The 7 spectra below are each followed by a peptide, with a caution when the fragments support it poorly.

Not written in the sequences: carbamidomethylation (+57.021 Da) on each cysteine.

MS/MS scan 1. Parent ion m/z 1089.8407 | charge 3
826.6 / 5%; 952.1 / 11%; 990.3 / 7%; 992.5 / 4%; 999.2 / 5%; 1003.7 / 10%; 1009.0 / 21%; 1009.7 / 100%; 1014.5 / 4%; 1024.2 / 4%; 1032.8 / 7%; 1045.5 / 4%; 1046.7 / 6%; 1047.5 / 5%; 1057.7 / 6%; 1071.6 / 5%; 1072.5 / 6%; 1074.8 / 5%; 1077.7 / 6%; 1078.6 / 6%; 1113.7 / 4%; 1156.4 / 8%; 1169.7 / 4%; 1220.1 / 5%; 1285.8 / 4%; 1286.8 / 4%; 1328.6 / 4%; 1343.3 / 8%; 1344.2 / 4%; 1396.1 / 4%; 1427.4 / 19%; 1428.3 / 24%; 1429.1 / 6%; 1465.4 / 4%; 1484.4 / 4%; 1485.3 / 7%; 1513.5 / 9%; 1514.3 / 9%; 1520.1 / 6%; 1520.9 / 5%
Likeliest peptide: AGLPN[Deamidated]EDMEFVQFHPTGIYGAGCLITEGSR - 0.55; else AGLPNEDMEFVQ[Deamidated]FHPTGIYGAGCLITEGSR - 0.10; else something else - 0.35
The doubt is over which residue is modified.
Peak identities under the best match:
  992.5 y9
  826.6 y16 2+
  1032.8 y19 2+
  1220.1 y22 2+
  1285.8 y23 2+
  1343.3 y24 2+
  1465.4 y26 2+
  1513.5 y27 2+
  1009.7 y27 3+
  1074.8 b19 2+
  1045.5 y10-H2O
  1003.7 y27-H2O 3+

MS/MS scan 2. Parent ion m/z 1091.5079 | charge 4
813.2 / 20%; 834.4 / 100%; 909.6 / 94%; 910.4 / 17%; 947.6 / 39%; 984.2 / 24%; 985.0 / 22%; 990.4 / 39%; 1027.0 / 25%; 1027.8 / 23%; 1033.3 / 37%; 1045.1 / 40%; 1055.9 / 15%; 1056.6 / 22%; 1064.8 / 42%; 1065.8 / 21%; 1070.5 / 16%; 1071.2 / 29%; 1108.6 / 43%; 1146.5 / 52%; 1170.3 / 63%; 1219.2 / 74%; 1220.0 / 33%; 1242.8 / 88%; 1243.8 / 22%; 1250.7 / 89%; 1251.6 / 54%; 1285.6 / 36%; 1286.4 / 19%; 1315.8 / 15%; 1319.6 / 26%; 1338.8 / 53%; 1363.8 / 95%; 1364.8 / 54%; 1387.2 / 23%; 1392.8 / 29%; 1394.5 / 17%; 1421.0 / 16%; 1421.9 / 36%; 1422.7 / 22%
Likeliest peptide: VSYGTEAFAINLQQNPEPCDGEVAFHFNPRPGEQQCVR picked at isotope +1 - 0.70; else VSYGTEAFAINLQQNPEPCDGEVAFHFN[Deamidated]PRPGEQQCVR - 0.05; else something else - 0.25
Peak identities under the best match:
  813.2 y13 2+
  1250.7 y21 2+
  834.4 y21 3+
  909.6 y23 3+
  1421.0 y24 2+
  947.6 y24 3+
  990.4 y25 3+
  1108.6 y28 3+
  1170.3 y30 3+
  1219.2 y31 3+
  1242.8 y32 3+
  1319.6 y34 3+
  1392.8 y36 3+
  1421.9 y37 3+
  1394.5 b13
  1146.5 b21 2+ or y29 3+
  1363.8 y23 2+ or b36 3+

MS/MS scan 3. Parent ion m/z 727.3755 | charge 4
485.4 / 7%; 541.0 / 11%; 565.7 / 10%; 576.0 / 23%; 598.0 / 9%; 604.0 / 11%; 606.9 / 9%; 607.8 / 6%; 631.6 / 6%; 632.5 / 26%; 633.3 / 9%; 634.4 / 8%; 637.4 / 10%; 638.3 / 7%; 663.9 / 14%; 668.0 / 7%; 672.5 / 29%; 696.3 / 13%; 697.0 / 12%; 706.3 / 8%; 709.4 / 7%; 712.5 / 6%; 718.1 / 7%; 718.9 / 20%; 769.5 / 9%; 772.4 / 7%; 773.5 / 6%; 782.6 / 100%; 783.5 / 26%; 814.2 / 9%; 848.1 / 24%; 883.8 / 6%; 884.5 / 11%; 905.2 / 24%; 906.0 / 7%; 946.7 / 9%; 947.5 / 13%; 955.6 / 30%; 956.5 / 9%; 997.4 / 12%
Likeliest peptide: KELGLNNDITNMN[Deamidated]GGAIALGHPLAASGTR - 0.80; else something else - 0.20
Peak identities:
  772.4 y8
  576.0 y12 2+
  632.5 y13 2+
  668.0 y14 2+
  696.3 y15 2+
  782.6 y17 2+
  848.1 y18 2+
  565.7 y18 3+
  905.2 y19 2+
  955.6 y20 2+
  883.8 y27 3+
  769.5 b7
  884.5 b8
  997.4 b9
  606.9 b11 2+
  672.5 b12 2+
  637.4 y20 3+ or b6-H2O

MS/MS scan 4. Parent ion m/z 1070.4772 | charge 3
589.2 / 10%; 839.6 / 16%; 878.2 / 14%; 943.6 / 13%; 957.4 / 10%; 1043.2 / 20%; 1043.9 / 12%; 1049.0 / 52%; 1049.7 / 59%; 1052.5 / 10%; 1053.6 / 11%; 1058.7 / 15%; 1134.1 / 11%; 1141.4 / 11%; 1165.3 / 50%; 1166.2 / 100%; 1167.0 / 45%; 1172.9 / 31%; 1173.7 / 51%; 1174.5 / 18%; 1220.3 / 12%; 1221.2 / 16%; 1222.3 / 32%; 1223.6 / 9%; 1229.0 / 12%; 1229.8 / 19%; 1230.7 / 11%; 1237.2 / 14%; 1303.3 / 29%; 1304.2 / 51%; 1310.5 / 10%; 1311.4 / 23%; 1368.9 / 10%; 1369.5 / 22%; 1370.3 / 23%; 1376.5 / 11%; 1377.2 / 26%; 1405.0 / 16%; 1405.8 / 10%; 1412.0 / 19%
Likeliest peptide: CPEAMFQPSFLGM[Oxidation]ESSGIHETTYNSIMK picked at isotope +1 - 0.50; else CPEAMFQPSFLGM[Oxidation]ESSGLHETTYNSIMK picked at isotope +1 - 0.20; else CPEAMFQPSFLGMESSGIHETTYNSIM[Oxidation]K picked at isotope +1 - 0.10; else CPEAM[Oxidation]FQPSFLGMESSGIHETTYNSIMK picked at isotope +1 - 0.05
Peak identities under the best match:
  957.4 y8
  1223.6 y10
  1172.9 y21 2+
  1237.2 y22 2+
  1310.5 y23 2+
  1376.5 y24 2+
  1412.0 y25 2+
  589.2 b5

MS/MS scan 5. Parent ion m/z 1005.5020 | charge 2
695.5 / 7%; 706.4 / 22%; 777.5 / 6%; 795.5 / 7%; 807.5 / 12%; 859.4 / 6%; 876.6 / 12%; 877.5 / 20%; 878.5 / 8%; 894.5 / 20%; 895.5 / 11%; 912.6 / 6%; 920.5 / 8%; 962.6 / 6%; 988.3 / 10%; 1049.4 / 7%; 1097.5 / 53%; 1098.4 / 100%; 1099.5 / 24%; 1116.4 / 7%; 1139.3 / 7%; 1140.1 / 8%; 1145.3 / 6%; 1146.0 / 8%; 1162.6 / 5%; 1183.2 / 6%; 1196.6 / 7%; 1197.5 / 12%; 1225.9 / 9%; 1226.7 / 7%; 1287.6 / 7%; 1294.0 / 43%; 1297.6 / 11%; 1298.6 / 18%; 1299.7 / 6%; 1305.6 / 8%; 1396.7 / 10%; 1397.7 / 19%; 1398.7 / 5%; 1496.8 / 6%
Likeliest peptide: TINNAVVTVPAYFN[Deamidated]DSQR - 0.55; else TINNAVVTVPAYFNDSQ[Deamidated]R - 0.25; else something else - 0.20
The doubt is over which residue is modified.
Peak identities under the best match:
  1098.4 y9
  1197.5 y10
  1298.6 y11
  1397.7 y12
  1496.8 y13
  912.6 b9
  695.5 b7-NH3
  795.5 b8-H2O
  894.5 b9-H2O
  1099.5 y9 isotope
  1299.7 y11 isotope
  1398.7 y12 isotope

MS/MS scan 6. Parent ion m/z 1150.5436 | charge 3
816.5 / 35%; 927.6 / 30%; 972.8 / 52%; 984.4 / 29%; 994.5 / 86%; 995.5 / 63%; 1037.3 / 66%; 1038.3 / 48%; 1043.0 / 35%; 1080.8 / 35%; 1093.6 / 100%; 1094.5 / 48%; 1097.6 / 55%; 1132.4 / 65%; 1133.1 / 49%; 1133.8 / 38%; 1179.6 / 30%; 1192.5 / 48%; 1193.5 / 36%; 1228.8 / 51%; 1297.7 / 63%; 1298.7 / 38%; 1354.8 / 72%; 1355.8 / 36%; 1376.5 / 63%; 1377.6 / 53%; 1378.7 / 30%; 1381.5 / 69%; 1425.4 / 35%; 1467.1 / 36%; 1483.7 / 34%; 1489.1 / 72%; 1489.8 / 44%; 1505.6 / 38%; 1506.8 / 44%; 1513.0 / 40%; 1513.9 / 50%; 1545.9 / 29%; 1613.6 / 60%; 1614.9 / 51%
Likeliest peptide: ELQDPNCAAFMVEPIQ[Deamidated]GEAGVVVPQEGYLCK - 0.20; else ELQDPN[Deamidated]CAAFMVEPIQGEAGVVVPQEGYLCK - 0.10; else ELQDPNCAAFMVEPIQGEAGVVVPQEGYLCK picked at isotope +1 - 0.10; else ELQ[Deamidated]DPNCAAFMVEPIQGEAGVVVPQEGYLCK - 0.05; else something else - 0.55
Peak identities under the best match:
  994.5 y8
  1093.6 y9
  1192.5 y10
  972.8 y18 2+
  1037.3 y19 2+
  1376.5 b12
  1505.6 b13
  1228.8 b23 2+
  995.5 y8 isotope
  1094.5 y9 isotope
  1193.5 y10 isotope
  1377.6 b12 isotope

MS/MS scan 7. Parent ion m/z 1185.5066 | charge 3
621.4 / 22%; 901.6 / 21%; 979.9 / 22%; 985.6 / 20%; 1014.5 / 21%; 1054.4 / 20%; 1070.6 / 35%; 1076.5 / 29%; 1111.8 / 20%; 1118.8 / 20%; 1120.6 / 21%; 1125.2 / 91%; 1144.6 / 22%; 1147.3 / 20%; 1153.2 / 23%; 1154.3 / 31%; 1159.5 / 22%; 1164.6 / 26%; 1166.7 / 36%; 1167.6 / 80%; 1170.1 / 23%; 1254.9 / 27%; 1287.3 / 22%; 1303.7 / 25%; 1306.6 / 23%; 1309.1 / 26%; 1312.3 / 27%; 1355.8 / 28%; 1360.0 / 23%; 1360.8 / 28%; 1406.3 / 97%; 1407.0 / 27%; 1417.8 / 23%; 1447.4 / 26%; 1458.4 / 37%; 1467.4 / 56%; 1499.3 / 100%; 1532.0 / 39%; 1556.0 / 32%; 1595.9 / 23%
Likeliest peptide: DNLTLWTSDMQ[Deamidated]GEDSEQRGGEQLQDVEQEES - 0.30; else DNLTLWTSDMQGEDSEQRGGEQLQDVEQEES picked at isotope +1 - 0.25; else DN[Deamidated]LTLWTSDMQGEDSEQRGGEQLQDVEQEES - 0.20; else DNLTLWTSDMQGEDSEQ[Deamidated]RGGEQLQDVEQEES - 0.10; else something else - 0.15
Peak identities under the best match:
  621.4 y5
  1076.5 y9
  1447.4 y13
  1125.2 y20 2+
  1254.9 y22 2+
  1406.3 y25 2+
  1499.3 y26 2+
  1556.0 y27 2+
  1306.6 b11
  1054.4 b18 2+
  1111.8 b20 2+
  1360.8 b24 2+
  1467.4 b26 2+
  1532.0 b27 2+
  1303.7 y23-H2O 2+
  1159.5 b10-H2O

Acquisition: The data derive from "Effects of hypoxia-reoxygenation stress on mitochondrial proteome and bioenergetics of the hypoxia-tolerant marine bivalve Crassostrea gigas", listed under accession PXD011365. Origin (species): Magallana gigas. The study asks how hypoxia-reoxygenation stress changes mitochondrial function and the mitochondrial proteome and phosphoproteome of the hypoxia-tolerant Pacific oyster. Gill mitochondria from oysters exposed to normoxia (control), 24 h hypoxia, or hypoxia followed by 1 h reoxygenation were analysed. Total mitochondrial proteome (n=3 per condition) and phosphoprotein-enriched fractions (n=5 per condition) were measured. Proteolytic enzyme: trypsin. Expect fragment mass errors of up to 0.5 m/z.